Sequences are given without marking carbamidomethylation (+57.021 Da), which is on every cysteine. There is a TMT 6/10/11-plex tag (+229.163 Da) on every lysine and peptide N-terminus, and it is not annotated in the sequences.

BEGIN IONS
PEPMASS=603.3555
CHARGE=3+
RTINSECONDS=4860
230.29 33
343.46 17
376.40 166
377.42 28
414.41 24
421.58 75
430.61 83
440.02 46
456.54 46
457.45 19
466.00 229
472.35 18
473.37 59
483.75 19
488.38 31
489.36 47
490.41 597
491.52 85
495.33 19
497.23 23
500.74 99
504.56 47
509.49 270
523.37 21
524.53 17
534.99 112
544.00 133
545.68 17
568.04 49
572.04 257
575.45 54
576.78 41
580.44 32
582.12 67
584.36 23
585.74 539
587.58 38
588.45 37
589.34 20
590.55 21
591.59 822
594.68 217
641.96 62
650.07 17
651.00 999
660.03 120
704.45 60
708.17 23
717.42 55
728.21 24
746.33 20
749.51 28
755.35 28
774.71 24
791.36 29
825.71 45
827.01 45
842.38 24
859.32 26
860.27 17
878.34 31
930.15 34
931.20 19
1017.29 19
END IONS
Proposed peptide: AISTGSLASSTLNK (confident)
Calculated mass: 1807.0457 Da; Precursor error: -0.6 ppm; Backbone bonds with an ion: 8 of 13; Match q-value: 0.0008; Protein: Tyrosine-protein phosphatase non-receptor type 13 (PTPN13, Q12923); Taxon: Homo sapiens; Residues whose order the peaks leave open: A1-I2, S3-G5, S6-L7, T11-L12
Ion assignments: 651.00 [b12-H2O 2+], 490.41 [y2], 509.49 [b9 2+], 466.00 [b8 2+], 594.68 [b11-H2O 2+], 376.40 [y1], 544.00 [b10-H2O 2+], 660.03 [b12 2+], 491.52 [y2 isotope], 430.61 [b7 2+], 704.45 [y4], 575.45 [y9 2+], 377.42 [y1 isotope], 414.41 [b2], 584.36 [b4-H2O]

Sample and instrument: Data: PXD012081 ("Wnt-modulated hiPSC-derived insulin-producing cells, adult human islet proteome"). Species of origin: Homo sapiens. The study tests whether modulating Wnt signalling (WNT3A, WNT4, WNT5A, WNT5B, WNT5A plus WNT5B, or the tankyrase inhibitor G007-LK) helps hiPSC-derived stage 7 insulin-producing cells mature toward adult human islets. Cells from three hiPSC lines at stages S6, S7 day 7, S7 day 14 and Wnt-modulated S7 cells, together with pooled adult human islets, were compared by TMT 11-plex global proteomics. Each LC-MS run is one basic-pH fraction of a multiplexed pool, so each run holds all conditions. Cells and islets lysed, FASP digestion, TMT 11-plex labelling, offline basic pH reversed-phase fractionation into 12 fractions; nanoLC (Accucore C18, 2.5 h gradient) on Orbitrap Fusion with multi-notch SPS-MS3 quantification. Digestion of the proteins employed trypsin. Mass spectrometer: Orbitrap Fusion. Fragmentation method: CID. The fragment scans are low resolution (about ±0.5 m/z).